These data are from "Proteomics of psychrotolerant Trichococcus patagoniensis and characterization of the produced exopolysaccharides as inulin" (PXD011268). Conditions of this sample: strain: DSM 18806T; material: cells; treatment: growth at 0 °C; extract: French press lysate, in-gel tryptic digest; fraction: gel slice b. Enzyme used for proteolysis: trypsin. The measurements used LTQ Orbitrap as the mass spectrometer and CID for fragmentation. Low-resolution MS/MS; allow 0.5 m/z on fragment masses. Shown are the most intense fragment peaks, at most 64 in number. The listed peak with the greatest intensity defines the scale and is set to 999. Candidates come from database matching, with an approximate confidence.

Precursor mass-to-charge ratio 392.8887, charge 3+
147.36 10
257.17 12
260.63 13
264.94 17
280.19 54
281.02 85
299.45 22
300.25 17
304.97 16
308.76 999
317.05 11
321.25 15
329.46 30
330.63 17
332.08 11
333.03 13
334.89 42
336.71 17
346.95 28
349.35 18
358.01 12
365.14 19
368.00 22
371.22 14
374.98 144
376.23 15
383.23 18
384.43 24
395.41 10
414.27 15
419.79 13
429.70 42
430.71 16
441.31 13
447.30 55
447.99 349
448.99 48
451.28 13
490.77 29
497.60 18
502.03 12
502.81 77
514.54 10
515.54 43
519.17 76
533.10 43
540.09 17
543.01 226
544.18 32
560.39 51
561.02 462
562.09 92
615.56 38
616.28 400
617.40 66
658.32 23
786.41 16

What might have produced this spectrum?
TAAFGLPMLQK [99%]

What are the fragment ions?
{"b6^2": 281.02, "y5^2": 308.76, "b7^2": 329.46, "b5": 447.99, "b5 isotope": 448.99, "y9^2": 502.81, "b10^2": 515.54, "y4": 519.17, "b6-H2O": 543.01, "b6-H2O isotope": 544.18, "b6": 561.02, "b6 isotope": 562.09, "y5": 616.28, "y5 isotope": 617.40, "b7": 658.32}

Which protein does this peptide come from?
DEAD-box ATP-dependent RNA helicase CshA (cshA, A0A2T5IF61), residues 52 to 62.

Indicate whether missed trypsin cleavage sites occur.
There are none.

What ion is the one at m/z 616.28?
The ion y5 gives the peak at m/z 616.28; it corresponds to the last 5 residues (PMLQK), charge 1+.

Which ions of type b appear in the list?
b5, b6, b7 and b10.